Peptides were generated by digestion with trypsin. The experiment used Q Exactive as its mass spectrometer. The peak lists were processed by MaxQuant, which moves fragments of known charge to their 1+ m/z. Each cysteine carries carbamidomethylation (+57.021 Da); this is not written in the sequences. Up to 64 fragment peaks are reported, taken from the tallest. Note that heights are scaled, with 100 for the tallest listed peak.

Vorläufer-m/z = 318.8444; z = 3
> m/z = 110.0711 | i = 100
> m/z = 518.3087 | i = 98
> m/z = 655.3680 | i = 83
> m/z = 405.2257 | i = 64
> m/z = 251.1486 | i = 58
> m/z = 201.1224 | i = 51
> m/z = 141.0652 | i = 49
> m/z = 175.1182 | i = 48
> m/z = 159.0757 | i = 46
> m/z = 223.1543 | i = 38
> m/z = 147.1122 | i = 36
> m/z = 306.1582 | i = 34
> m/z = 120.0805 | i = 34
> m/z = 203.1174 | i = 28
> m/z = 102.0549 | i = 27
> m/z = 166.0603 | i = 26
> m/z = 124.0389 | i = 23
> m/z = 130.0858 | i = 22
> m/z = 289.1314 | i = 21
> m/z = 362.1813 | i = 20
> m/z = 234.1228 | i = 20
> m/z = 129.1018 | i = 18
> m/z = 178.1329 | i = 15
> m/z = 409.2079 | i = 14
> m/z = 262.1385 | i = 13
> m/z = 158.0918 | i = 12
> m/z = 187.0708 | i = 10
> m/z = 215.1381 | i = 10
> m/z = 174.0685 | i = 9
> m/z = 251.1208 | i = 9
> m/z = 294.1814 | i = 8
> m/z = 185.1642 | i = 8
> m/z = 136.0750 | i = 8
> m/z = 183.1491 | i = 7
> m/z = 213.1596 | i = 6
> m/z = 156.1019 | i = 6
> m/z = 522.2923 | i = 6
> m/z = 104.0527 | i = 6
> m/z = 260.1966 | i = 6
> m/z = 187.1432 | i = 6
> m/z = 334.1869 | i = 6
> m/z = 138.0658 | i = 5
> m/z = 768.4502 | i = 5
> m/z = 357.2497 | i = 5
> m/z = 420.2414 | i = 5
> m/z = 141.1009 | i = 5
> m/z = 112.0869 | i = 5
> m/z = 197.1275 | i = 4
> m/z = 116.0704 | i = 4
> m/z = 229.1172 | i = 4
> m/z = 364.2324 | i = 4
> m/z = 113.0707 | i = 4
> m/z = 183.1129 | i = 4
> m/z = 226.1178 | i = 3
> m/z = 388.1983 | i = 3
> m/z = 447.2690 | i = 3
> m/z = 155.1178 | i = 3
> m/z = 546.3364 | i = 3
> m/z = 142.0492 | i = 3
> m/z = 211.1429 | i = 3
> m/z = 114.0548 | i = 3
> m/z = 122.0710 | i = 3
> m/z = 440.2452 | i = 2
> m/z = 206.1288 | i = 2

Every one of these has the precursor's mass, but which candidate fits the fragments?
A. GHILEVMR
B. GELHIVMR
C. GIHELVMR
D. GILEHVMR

B. b and y ions that find a matching peak: 4 for A, 8 for B, 5 for C and 4 for D.

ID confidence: near certain
What each peak is: 175.1182 [y1], 306.1582 [y2], 405.2257 [y3], 203.1174 [y3++], 518.3087 [y4], 655.3680 [y5], 768.4502 [y6], 187.0708 [b2], 158.0918 [y1-NH3], 289.1314 [y2-NH3], 388.1983 [y3-NH3], 251.1486 [y4-NH3++], 440.2452 [y7-H2O++], 159.0757 [a2], 185.1642 [int. IV-CO], 213.1596 [int. IV], 364.2324 [int. LHI], 102.0549 [imm. E], 104.0527 [imm. M], 110.0711 [imm. H], 112.0869 [imm. R-NH3]